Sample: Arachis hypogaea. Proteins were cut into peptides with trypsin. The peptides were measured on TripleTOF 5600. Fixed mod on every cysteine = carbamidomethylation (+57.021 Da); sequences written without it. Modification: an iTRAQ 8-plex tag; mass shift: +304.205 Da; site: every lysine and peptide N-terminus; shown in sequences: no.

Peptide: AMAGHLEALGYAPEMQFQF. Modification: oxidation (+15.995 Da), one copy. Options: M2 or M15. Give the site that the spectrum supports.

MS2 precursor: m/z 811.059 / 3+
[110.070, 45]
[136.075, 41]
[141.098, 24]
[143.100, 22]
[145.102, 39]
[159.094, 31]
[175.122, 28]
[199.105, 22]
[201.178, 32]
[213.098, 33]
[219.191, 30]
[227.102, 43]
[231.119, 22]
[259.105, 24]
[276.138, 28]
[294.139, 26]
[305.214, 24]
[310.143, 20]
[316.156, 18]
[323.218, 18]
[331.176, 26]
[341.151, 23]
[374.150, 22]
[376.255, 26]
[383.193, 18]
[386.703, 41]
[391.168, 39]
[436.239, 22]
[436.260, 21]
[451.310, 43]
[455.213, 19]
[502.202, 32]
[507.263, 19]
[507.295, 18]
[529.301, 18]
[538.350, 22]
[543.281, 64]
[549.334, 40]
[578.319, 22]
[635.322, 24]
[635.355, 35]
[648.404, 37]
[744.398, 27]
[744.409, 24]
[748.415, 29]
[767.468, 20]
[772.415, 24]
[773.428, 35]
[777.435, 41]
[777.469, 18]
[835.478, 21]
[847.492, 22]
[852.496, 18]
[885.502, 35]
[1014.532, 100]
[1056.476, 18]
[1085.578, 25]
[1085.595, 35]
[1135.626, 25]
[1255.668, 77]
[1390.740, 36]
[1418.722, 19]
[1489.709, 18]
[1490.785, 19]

The evidence from b8^2 at 543.281, b7 at 1014.532 and b10 at 1255.668 fits M15 and not M2. The modified site is M15, giving AMAGHLEALGYAPEM(+15.99)QFQF.

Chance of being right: 99%
Peak assignments: {"1014.532": "b7", "1255.668": "b10", "543.281": "b8^2", "110.070": "Imm-H", "386.703": "b5^2", "136.075": "Imm-Y", "1390.740": "a11", "885.502": "b6", "635.355": "b4", "376.255": "b1", "294.139": "y2", "1085.578": "b8", "744.409": "a5", "772.415": "b5", "305.214": "intact tag", "578.319": "b3", "1418.722": "b11", "507.295": "b2"}